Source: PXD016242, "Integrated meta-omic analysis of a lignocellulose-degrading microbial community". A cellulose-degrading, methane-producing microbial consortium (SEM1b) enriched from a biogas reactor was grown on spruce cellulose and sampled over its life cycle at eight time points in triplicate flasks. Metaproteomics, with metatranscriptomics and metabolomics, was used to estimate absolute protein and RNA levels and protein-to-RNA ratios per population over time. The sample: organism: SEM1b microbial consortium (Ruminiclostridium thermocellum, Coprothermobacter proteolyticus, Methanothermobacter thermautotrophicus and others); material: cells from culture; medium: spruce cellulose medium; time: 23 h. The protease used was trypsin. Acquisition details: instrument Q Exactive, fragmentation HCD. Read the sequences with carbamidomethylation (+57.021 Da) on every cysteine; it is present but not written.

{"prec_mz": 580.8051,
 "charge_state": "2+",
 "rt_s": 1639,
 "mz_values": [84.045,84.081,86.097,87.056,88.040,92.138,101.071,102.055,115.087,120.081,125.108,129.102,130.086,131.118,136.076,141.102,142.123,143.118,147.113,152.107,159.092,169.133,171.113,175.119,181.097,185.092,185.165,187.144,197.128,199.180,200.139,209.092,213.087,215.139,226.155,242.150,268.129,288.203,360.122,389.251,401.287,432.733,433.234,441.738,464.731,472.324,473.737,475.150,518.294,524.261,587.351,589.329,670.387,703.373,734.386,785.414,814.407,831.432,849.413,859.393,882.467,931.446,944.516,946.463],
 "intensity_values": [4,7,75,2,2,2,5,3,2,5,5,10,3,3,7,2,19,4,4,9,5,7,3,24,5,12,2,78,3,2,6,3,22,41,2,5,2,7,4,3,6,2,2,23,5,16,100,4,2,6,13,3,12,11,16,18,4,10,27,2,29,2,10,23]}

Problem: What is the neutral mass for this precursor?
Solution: Multiplying (m/z − 1.00728) by 2 gives a neutral mass of 1159.596 Da.

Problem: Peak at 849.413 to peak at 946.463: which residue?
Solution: Difference 97.050, in line with proline (P) (residue mass 97.053).

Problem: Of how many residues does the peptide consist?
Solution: It contains 10 residues.

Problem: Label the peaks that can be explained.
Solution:
  175.12 y_1 +R
  288.20 y_2 +I
  401.29 y_3 +L
  472.32 y_4 +A
  587.35 y_5 +D
  734.39 y_6 +M(ox)
  849.41 y_7 +D
  946.46 y_8 +P
  473.74 y_8^2
  524.26 y_9^2 +T
  215.14 b_2 +LT
  670.39 y_6-CH4SO
  785.41 y_7-CH4SO
  882.47 y_8-CH4SO
  441.74 y_8-CH4SO^2
  464.73 y_8-H2O^2
  197.13 b_2-H2O
  187.14 a_2
  185.09 internal-PD-CO
  213.09 internal-PD
  360.12 internal-PDM(ox)
  475.15 internal-PDM(ox)D
  86.10 imm(L/I)
  88.04 imm(D)

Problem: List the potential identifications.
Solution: LTPDM(ox)DALIR
Estimated probability: 99%